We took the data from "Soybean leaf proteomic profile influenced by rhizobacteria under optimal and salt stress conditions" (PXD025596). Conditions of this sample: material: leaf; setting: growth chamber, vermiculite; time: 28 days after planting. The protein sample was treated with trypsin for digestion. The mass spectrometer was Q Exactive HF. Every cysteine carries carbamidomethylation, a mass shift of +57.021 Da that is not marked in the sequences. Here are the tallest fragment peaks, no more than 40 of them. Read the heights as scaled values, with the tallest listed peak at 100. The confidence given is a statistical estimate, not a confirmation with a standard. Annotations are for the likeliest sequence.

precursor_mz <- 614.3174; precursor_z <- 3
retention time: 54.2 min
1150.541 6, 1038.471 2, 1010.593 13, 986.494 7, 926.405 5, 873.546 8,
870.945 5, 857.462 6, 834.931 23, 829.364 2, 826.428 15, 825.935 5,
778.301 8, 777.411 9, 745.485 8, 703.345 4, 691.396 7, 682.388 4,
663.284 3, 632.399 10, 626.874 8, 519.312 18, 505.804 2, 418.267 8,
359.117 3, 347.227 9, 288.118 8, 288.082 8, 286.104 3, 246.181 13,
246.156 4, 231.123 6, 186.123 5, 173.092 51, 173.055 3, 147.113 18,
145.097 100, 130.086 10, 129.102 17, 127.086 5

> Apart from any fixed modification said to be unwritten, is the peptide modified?
No, none to report.

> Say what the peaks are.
{"147.113": "y(1)", "246.181": "y(2)", "347.227": "y(3)", "418.267": "y(4)", "519.312": "y(5)", "632.399": "y(6)", "745.485": "y(7)", "873.546": "y(8)", "1010.593": "y(9)", "505.804": "y(9)++", "626.874": "y(12)++", "691.396": "y(13)++", "777.411": "y(15)++", "834.931": "y(16)++", "173.092": "b(2)", "288.118": "b(3)", "129.102": "y(1)-H2O", "130.086": "y(1)-NH3", "682.388": "y(13)-H2O++", "825.935": "y(16)-H2O++", "826.428": "y(16)-NH3++", "703.345": "b(14)-H2O++", "145.097": "a(2)", "173.055": "internal-DG", "186.123": "internal-GK", "288.082": "internal-DGD", "359.117": "internal-ADGD"}

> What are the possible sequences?
TADGDEGGKHQLITATVK
Chance of being right: 0.99

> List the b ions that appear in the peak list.
b2 and b3.

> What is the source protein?
23 kDa subunit of oxygen evolving system of photosystem II (GLYMA_18G114900, I1N123), residues 214 to 231; number of other genes with the same peptide: 1.